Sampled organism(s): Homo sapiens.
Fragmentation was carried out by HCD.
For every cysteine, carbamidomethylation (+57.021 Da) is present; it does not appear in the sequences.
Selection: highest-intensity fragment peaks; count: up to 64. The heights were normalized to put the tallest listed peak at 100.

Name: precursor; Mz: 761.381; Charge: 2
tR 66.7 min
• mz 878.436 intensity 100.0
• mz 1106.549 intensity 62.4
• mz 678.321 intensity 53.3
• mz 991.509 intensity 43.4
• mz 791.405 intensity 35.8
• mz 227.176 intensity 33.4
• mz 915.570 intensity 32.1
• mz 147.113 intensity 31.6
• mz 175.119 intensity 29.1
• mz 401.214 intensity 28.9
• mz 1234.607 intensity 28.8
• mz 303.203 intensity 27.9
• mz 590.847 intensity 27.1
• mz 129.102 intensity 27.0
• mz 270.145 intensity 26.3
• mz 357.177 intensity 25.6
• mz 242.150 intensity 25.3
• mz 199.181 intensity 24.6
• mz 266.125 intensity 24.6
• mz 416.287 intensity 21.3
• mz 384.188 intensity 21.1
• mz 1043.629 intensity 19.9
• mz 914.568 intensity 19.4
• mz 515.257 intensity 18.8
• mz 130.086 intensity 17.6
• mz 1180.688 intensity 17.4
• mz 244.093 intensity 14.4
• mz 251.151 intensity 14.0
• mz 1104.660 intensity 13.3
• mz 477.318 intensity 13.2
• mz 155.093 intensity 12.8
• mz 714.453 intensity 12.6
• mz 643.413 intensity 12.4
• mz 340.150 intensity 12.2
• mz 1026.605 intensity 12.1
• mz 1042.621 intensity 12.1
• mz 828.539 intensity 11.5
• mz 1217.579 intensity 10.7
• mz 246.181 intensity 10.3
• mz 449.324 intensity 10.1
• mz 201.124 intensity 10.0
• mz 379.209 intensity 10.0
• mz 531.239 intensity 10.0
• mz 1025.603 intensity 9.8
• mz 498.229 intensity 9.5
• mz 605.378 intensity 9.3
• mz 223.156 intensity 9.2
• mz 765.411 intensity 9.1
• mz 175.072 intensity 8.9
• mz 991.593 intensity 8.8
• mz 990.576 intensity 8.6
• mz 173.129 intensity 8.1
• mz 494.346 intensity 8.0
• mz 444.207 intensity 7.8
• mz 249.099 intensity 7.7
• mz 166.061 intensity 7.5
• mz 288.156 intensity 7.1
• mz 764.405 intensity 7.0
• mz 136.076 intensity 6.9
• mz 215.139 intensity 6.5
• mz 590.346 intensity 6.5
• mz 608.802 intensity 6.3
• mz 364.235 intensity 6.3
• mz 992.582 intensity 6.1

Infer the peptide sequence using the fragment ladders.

Precursor neutral mass is 1520.747 Da (m/z 761.381, charge state 2+).

y ladder (C-terminus first), start = water + proton (19.018):
y1 175.119: +156.101 = R
y3 401.214: +226.095 = a gap that could be E + P
y4 515.257: +114.043 = N
y5 678.321: +163.064 = Y
y6 791.405: +113.084 = L/I
y7 878.436: +87.031 = S
y9 1106.549: +228.113 = a gap that could be D + L/I, or E + V, or M + P
y10 1234.607: +128.058 = Q
What remains between the final y ion and the whole peptide (MH+)? 287.15 = a gap that could be M + R

b-ion ladder, read starting at the N-terminus, from a single proton (1.007):
b2 175.072: +174.065 = perhaps S + S
b3 288.156: +113.084 = L/I
b5 531.239: +243.083 = a gap that could be D + Q, or E + N, or G + W

Given the precursor mass, the b ion at 531.239 and the y ion at 1106.549 break bonds that are 115.03 apart: D
Given the precursor mass, the b ion at 531.239 and the y ion at 878.436 break bonds that are 113.09 apart: L/I

Reading, N- to C-terminus: [gap 174.065]LQDLSLYN[gap 226.095]R (unresolved stretches are given as masses). I and L are not distinguished.

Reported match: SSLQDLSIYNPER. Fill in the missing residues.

174.065 Da is SS, whose residues add up to 174.064.
226.095 Da is PE, whose residues add up to 226.095.
Its calculated mass is 1520.747 Da, and the precursor gives 1520.747.

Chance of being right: 99%
Explained peaks:
y1 175.119
y3 401.214
y4 515.257
y5 678.321
y6 791.405
y7 878.436
y9 1106.549
y10 1234.607
b2 175.072
b3 288.156
b5 531.239
y3-NH3 384.188
y4-NH3 498.229
y10-NH3 1217.579
y10-H2O++ 608.802
b3-H2O 270.145
internal SL-CO 173.129
internal SL 201.124
internal LQ 242.150
internal QD 244.093
internal LQD 357.177
internal SLQD 444.207
imm Y 136.076